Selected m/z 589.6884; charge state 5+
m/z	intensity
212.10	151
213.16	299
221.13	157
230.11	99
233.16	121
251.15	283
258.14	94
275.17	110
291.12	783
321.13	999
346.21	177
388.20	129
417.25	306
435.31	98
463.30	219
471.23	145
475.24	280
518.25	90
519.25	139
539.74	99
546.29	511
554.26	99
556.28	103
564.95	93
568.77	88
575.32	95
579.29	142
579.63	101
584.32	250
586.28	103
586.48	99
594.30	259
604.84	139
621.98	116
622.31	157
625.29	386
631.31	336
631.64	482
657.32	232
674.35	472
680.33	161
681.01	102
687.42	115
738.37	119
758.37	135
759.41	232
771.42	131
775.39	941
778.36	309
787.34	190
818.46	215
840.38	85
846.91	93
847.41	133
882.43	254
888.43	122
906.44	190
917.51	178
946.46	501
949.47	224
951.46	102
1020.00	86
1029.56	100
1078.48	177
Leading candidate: IVLHPDTEHSKGC[Carbamidomethyl]AFAQFMTQEAAQK
Posterior probability: 90%
Modified residues: carbamidomethylation on C13 | Mass error: +1.7 ppm | Explained intensity: 51% | Bond coverage: 12 of 25 | From protein: RNA-binding protein 28 (RBM28, Q9NW13) | Residues the ladder does not order: I1-V2, L3-H4, P5-F15, Q25-K26
Identified fragments: 212.10 internal TQ-H2O, 213.16 b2, 230.11 internal TQ, 251.15 internal LH, 258.14 y2-NH3, 275.17 y2, 346.21 y3, 388.20 y7(2+), 417.25 y4, 435.31 a4, 463.30 b4, 518.25 y9-H2O(2+), 546.29 y5, 556.28 b10-H2O(2+), 564.95 b15(3+), 586.28 precursor-NH3(5+), 586.48 precursor-NH3(5+) 13C, 631.31 b17(3+), 631.64 b17(3+) 13C, 657.32 y6-NH3, 674.35 y6, 680.33 b18(3+), 758.37 y7-NH3, 775.39 y7, 846.91 b15(2+), 847.41 b15(2+) 13C, 882.43 b16(2+), 888.43 y8-H2O, 906.44 y8, 946.46 b17(2+), 1020.00 b18(2+)

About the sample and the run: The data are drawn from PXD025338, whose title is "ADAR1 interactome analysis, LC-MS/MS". The biological material was derived from Homo sapiens. Experimental condition: strain: HEK-293T; material: cells. Digestion enzyme: trypsin. The measurements used Q Exactive as the mass spectrometer and HCD for fragmentation.